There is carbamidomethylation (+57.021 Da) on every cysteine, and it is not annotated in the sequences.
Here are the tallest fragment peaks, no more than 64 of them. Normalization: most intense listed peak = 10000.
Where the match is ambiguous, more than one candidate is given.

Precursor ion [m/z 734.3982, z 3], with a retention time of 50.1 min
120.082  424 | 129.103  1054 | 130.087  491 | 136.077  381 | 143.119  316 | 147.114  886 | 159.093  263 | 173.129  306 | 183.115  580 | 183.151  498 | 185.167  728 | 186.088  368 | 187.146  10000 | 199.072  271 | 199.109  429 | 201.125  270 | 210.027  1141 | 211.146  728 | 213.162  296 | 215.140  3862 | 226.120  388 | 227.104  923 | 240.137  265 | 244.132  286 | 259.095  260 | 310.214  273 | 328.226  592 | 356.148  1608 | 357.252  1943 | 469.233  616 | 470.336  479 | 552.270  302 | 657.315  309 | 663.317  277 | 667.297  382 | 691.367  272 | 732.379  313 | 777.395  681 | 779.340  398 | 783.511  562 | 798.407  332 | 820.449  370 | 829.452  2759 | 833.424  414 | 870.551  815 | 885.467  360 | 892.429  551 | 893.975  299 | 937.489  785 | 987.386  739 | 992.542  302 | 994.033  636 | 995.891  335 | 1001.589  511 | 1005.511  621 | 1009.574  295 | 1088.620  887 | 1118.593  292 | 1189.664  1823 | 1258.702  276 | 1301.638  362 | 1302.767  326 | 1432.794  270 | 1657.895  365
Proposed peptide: TILSEPEEITSMSGQKLPLK
Chance of being right: 0.99
Alternative assignments: nothing close
Elemental formula: C96H165N23O33S
Calculated monoisotopic mass: 2200.1661 Da
Precursor mass error: +3.0 ppm
Explained intensity: 75%
Bond coverage: 13 of 19
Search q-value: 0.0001
Source protein: Cleavage and polyadenylation specificity factor 73 isoform X1 (LOC113501978, A0A7E5WG57)
Position in protein: 374-393
Residues the ladder does not order: T1-I2, P6-E8, G14-K16, P18-L19
Identified fragments:
- 129.103: y1-H2O
- 130.087: y1-NH3
- 147.114: y1
- 173.129: int. LS-CO
- 183.115: int. LS-H2O
- 183.151: int. LP-CO
- 186.088: int. GQ
- 187.146: a2
- 199.109: int. EP-CO
- 201.125: int. LS
- 211.146: int. LP
- 215.140: b2
- 227.104: int. EP
- 259.095: int. EE
- 310.214: b3-H2O
- 328.226: b3
- 356.148: int. EPE
- 357.252: y3
- 469.233: int. PEEI
- 470.336: y4
- 657.315: int. PEEITS
- 783.511: y7
- 820.449: y15-H2O^2
- 829.452: y15^2
- 870.551: y8
- 885.467: y16-NH3^2
- 893.975: y16^2
- 937.489: y17^2
- 994.033: y18^2
- 1001.589: y9
- 1088.620: y10
- 1189.664: y11
- 1302.767: y12
- 1657.895: y15

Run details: Sample species: Trichoplusia ni. Experimental condition: strain: High Five cells; material: purified recombinant human UBR4/KCMF1/CALM1 complex with copurified insect proteins; extract: HisTrap affinity and size-exclusion purification. Cleaved with trypsin. Setup: Orbitrap Exploris 480, HCD.